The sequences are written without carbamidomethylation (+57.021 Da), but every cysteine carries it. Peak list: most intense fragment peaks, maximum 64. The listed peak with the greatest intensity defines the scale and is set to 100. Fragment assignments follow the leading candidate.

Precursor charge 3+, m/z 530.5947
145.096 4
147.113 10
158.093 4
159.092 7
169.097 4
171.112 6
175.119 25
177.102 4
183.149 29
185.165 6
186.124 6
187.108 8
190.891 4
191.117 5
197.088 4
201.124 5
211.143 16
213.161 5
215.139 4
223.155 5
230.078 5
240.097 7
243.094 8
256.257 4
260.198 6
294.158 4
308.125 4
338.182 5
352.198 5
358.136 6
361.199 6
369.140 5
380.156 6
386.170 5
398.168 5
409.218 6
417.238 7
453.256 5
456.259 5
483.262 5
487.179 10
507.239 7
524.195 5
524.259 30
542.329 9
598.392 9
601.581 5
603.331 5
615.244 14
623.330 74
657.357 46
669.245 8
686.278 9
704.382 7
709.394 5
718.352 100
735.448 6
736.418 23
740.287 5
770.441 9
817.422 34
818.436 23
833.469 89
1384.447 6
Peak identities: 175.119: y1 +R, 361.199: y2 +W, 524.259: y3 +Y, 623.330: y4 +V, 736.418: y5 +I, 833.469: y6 +P, 417.238: y6^2, 230.078: b2 +DN, 358.136: b3 +Q, 487.179: b4 +E, 615.244: b5 +Q, 686.278: b6 +A, 158.093: y1-17, 507.239: y3-17, 669.245: b6-17, 740.287: b7-17, 169.097: int(AP), 183.149: int(PI-28), 185.165: int(IV-28), 211.143: int(PI), 213.161: int(IV), 386.170: int(QEQ), 159.092: immonium W
Proposed sequence: DNQEQAAPIVYWR
Match confidence: very high
Competing matches: none
PTMs: none; Formula: C71H104N20O22; Calculated mass: 1588.7634 Da; Precursor mass error: -0.7 ppm; Matched intensity: 49%; Backbone bonds with an ion: 11 of 12; Protein match: Ribosomal RNA small subunit methyltransferase G 3 (rsmG3, Q6MGL7)

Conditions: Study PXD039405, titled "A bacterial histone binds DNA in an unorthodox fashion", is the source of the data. Conditions of this sample: organism: Bdellovibrio bacteriovorus; material: cells; extract: whole cell extract; method: Q Exactive, HCD, 120 min gradient. Protease used: trypsin. Fragmentation by HCD.